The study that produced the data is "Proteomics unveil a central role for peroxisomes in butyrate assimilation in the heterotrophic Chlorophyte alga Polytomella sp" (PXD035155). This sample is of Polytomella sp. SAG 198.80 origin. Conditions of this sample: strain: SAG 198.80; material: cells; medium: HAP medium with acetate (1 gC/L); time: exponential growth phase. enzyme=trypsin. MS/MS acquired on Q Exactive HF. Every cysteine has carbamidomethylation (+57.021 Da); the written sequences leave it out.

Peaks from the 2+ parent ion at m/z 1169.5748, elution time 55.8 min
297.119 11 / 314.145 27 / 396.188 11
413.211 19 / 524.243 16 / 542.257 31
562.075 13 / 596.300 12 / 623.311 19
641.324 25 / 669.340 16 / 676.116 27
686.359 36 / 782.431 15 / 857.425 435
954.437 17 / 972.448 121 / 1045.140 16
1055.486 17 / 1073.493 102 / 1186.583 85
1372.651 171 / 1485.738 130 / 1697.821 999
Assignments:
m/z 686.359: y5
m/z 857.425: y7
m/z 972.448: y8
m/z 1073.493: y9
m/z 1186.583: y10
m/z 1372.651: y11
m/z 1485.738: y12
m/z 1697.821: y14
m/z 314.145: b3
m/z 413.211: b4
m/z 542.257: b5
m/z 641.324: b6
m/z 669.340: y5-NH3
m/z 954.437: y8-H2O
m/z 1055.486: y9-H2O
m/z 297.119: b3-NH3
m/z 396.188: b4-NH3
m/z 524.243: b5-H2O
m/z 623.311: b6-H2O
Assignment: GQQVEVPDIWLTDGNPWEVR
Estimated confidence: almost certain, 99%
PTMs: none
Calculated mass: 2337.1390 Da
Precursor error: -1.7 ppm
Matched intensity: 96%
Bond coverage: 11 of 19
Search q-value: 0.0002